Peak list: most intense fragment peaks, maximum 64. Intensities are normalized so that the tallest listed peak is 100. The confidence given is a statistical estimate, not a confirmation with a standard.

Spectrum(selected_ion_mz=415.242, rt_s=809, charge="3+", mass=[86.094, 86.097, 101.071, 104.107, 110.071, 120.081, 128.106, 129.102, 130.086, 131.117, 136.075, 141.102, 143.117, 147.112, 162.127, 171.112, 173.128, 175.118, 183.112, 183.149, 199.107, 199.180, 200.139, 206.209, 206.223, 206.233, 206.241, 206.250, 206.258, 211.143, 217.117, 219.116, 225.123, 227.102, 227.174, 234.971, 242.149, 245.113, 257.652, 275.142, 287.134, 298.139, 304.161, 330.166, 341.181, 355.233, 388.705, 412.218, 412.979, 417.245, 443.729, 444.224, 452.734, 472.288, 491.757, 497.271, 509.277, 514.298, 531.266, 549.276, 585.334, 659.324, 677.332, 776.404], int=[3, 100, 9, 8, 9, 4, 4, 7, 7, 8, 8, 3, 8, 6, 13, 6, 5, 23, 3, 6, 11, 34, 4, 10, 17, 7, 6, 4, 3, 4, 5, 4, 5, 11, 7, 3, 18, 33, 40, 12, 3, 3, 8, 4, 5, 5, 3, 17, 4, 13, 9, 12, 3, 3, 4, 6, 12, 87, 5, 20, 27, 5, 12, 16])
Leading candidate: LIIAREHIEK, carrying a sodium ion in place of a proton (+21.982 Da) at an undetermined site (confidence 0.90)
Protein's organism: Mus musculus
Assignments: Imm-L/I = 86.097 | Imm-H = 110.071 | y1-H2O = 129.102 | y1-NH3 = 130.086 | y1 = 147.112 | a2 = 199.180 | b2 = 227.174 | y2 = 298.139 | y5-H2O^2 = 330.166 | b7^2 = 417.245 | y7-H2O^2 = 443.729 | y7-NH3^2 = 444.224 | y7^2 = 452.734 | y8^2 = 509.277 | y5-H2O = 659.324 | y5 = 677.332

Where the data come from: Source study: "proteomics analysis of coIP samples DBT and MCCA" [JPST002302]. Sample origin: Mus musculus. Sample details: treatment: anti-MCCA antibody pull-down. Digestion of the proteins employed trypsin. These are HCD spectra acquired on Q Exactive.